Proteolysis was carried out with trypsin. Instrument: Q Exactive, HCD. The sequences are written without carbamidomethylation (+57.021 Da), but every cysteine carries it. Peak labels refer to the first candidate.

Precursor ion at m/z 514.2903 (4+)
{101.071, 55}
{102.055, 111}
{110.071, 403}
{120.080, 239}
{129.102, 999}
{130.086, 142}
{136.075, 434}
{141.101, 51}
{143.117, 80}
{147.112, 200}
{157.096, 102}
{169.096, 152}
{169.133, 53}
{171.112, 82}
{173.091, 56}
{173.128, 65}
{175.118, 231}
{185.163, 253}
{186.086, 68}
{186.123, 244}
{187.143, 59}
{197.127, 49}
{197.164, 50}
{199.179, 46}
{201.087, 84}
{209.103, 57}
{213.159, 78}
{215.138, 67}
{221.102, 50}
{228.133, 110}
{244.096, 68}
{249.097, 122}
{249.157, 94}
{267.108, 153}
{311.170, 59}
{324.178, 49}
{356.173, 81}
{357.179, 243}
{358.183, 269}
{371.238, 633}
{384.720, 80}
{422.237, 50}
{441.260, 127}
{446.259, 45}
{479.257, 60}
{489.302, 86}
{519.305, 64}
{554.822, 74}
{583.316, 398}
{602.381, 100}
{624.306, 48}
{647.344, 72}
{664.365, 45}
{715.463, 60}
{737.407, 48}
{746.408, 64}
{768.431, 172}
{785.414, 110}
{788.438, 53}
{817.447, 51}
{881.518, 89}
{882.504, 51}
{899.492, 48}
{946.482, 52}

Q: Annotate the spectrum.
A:
175.118: y1 +R
371.238: y3 +PV
186.123: y3++
583.316: y5 +PD
768.431: y7 +GK
384.720: y7++
881.518: y8 +I
441.260: y8++
519.305: y10++ +GV
554.822: y11++ +A
788.438: y16++
213.159: b2 +LV
479.257: b4 +EH
647.344: b6 +PA
324.178: b6++
746.408: b7 +V
817.447: b8 +A
946.482: b9 +E
185.163: a2
228.133: internal-AGV
102.055: imm E
110.071: imm H

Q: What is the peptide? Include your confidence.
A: LVEHPAVAEAGVIGKPDPVR
ID confidence: confident